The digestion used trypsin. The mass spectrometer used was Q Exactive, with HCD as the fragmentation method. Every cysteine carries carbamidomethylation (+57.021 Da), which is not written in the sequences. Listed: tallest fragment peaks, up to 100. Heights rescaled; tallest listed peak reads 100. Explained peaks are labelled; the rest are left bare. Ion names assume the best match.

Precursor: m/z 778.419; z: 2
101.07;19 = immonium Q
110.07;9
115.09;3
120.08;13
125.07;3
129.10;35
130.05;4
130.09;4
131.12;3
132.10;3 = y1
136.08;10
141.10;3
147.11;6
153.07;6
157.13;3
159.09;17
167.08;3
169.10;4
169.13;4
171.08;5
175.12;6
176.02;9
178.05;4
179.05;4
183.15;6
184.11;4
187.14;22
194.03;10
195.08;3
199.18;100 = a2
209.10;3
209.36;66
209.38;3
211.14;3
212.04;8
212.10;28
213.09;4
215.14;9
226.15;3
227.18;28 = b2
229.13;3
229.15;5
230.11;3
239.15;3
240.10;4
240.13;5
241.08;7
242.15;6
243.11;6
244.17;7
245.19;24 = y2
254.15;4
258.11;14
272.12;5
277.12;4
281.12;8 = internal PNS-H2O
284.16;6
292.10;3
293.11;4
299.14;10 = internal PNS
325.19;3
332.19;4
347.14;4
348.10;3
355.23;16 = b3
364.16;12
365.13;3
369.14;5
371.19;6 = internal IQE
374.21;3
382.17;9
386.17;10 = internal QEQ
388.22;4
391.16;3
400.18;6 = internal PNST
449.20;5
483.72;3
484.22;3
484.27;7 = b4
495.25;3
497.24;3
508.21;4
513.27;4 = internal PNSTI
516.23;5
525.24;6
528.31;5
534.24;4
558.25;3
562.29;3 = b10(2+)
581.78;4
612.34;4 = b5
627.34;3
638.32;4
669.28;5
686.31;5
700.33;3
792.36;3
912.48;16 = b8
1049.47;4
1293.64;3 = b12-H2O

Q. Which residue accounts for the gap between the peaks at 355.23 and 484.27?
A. Observed 129.04, residue mass 129.04, matched to glutamate (E).

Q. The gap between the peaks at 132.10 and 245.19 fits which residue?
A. For a gap of 113.09, the match is leucine or isoleucine (L/I), with residue mass 113.08.

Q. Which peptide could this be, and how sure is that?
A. LIQEQKGDPNSTII
Match probability: 99%

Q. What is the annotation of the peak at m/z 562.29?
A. m/z 562.29 is labelled b10(2+), which refers to the first 10 residues (LIQEQKGDPN), charge 2+.

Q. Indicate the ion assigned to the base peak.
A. What appears at m/z 199.18 is a2, namely the first 2 residues (LI), charge 1+, minus CO.

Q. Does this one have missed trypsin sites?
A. Yes, 1: after K6.

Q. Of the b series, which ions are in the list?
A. b2, b3, b4, b5, b8 and b10.